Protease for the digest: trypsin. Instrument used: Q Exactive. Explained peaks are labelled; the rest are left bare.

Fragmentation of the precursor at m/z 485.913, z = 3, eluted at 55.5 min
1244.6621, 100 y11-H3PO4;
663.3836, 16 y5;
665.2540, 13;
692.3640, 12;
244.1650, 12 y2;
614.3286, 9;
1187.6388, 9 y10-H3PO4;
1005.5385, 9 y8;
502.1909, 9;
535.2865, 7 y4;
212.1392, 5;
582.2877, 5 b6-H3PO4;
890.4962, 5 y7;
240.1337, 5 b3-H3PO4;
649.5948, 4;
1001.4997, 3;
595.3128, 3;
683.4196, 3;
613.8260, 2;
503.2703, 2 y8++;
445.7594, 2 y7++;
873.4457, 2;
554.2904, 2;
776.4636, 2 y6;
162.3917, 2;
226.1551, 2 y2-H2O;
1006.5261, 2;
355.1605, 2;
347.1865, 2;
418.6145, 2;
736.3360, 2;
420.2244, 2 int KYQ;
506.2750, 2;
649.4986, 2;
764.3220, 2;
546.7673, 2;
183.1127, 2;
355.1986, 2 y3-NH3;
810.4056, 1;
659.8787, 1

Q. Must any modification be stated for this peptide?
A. Reportable modification: yes; phosphorylation on S3.

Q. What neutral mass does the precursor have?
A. Taking the proton mass 1.00728 off the m/z and then multiplying by 3 gives 1454.717 Da.

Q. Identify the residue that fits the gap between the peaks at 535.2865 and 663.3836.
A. Taking the difference yields 128.0971, in agreement with lysine (K), residue mass 128.0950.

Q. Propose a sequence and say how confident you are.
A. IGS[+79.9663]IDNIKYQPK
Match confidence: secure

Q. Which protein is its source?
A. Microtubule-associated protein (LOC113108378, A0A6P6Q501, Carassius auratus), residues 1564 to 1575.

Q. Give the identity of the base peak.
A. m/z 1244.6621 is labelled y11-H3PO4, which refers to the last 11 residues (GSIDNIKYQPK), charge 1+ after loss of phosphoric acid.

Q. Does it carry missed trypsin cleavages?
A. The count is 1, after K8.